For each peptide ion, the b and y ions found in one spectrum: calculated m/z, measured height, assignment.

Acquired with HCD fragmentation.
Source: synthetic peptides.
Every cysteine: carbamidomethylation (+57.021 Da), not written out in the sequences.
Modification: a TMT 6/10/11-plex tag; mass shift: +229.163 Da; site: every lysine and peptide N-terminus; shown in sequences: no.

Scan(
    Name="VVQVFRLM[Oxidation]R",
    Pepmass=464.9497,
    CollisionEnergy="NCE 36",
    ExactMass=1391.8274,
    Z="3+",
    mz_values=np.array([175.1190,322.1544,329.2386,428.3070,435.2384,479.8054,532.8053,536.3475,556.3656,609.8652,655.4340,802.5024,958.6036]),
    intensity_values=np.array([52,2,57,89,6,40,3,13,100,6,36,10,2]),
    ion=["y1","y2","b1","b2","y3","b6++","y8++","b7++","b3","b8++","b4","b5","b6"]
)

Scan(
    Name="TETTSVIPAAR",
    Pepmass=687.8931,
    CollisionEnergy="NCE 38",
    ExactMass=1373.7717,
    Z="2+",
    mz_values=np.array([175.1190,331.2179,414.2459,460.2605,527.3300,561.3082,662.3558,713.4304,749.3879,814.4781,848.4563,915.5258,961.5403,1044.5684]),
    intensity_values=np.array([100,46,64,42,22,18,26,20,62,32,98,48,76,32]),
    ion=["y1","b1","y4","b2","y5","b3","b4","y7","b5","y8","b6","y9","b7","y10"]
)

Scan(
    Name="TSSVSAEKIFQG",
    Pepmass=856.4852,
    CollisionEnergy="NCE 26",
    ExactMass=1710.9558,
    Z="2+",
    mz_values=np.array([204.0979,331.2179,351.1663,418.2499,505.2820,604.3503,624.8636,681.4056,691.3824,754.9399,762.4195,818.9692,821.5082,891.4621,950.5508,1021.5880,1108.6200,1207.6884,1248.7200,1294.7205,1361.8041,1381.7524]),
    intensity_values=np.array([3,15,4,5,8,16,31,72,6,79,8,100,15,17,9,13,30,9,5,9,4,20]),
    ion=["y2","b1","y3","b2","b3","b4","b8++","b9++","b5","b10++","b6","b11++","y5","b7","y6","y7","y8","y9","b8","y10","b9","y11"]
)

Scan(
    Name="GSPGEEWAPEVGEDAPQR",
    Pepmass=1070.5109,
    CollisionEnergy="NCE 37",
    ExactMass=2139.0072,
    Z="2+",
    mz_values=np.array([175.1190,287.1917,303.1775,374.2237,400.2303,471.2765,528.2979,586.2944,657.3405,772.3584,786.3831,871.4268,972.4624,1000.4694,1043.4995,1097.5222,1168.5593,1269.5948,1354.6385,1368.6633,1483.6812,1669.7543,1766.7980]),
    intensity_values=np.array([13,13,1,33,14,100,4,8,14,6,22,9,15,1,17,18,7,3,4,1,2,2,1]),
    ion=["y1","b1","y2","b2","y3","b3","b4","y5","b5","y7","b6","y8","b7","y9","b8","y10","y11","b10","y12","b11","y13","b14","y16"]
)

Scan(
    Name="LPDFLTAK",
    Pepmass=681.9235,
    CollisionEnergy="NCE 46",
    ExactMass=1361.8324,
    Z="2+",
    mz_values=np.array([343.2543,376.2757,440.3070,447.3128,548.3605,555.3340,661.4446,702.4024,808.5130,815.4865,916.5341,923.5400,1020.5927]),
    intensity_values=np.array([100,70,2,48,53,65,16,14,18,6,4,7,16]),
    ion=["b1","y1","b2","y2","y3","b3","y4","b4","y5","b5","b6","y6","y7"]
)

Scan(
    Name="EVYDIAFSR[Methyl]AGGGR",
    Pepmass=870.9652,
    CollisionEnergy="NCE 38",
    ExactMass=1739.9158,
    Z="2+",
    mz_values=np.array([175.1190,346.1833,359.2128,417.2205,458.2812,503.2831,560.7965,621.3445,691.8624,736.3715,783.9093,849.4556,892.4748,920.4927,1005.5588,1067.5610,1283.6492,1382.7175,1566.8114]),
    intensity_values=np.array([8,7,61,12,30,44,4,13,17,100,16,44,4,17,21,7,4,4,10]),
    ion=["y1","y4","b1","y5","b2","y10++","y11++","b3","y13++","b4","b13++","b5","y9","b6","y10","b7","y12","y13","b13"]
)

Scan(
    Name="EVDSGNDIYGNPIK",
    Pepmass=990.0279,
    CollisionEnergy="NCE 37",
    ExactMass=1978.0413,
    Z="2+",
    mz_values=np.array([359.2128,376.2757,458.2812,489.3598,573.3082,586.4125,660.3402,700.4555,717.3616,757.4769,831.4046,920.5403,946.4315,1033.6244,1059.5156,1148.6512,1222.5789,1279.6003,1319.7157,1393.6433,1406.7477,1490.6960,1521.7747,1603.7802]),
    intensity_values=np.array([46,100,19,6,60,69,9,11,5,17,10,16,68,10,21,3,12,9,3,19,6,2,3,3]),
    ion=["b1","y1","b2","y2","b3","y3","b4","y4","b5","y5","b6","y6","b7","y7","b8","y8","b9","b10","y10","b11","y11","b12","y12","b13"]
)

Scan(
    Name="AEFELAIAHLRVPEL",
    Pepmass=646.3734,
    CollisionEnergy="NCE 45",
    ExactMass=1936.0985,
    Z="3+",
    mz_values=np.array([132.1019,301.2073,358.1973,430.2499,457.2657,577.3184,613.3668,706.3609,726.4509,819.4450,863.5098,890.4821,934.5469,1003.5662,1047.6310,1074.6033,1118.6681]),
    intensity_values=np.array([2,12,8,44,2,30,10,100,13,34,14,25,19,3,5,2,3]),
    ion=["y1","b1","y3","b2","y4","b3","y5","b4","y6","b5","y7","b6","y8","b7","y9","b8","y10"]
)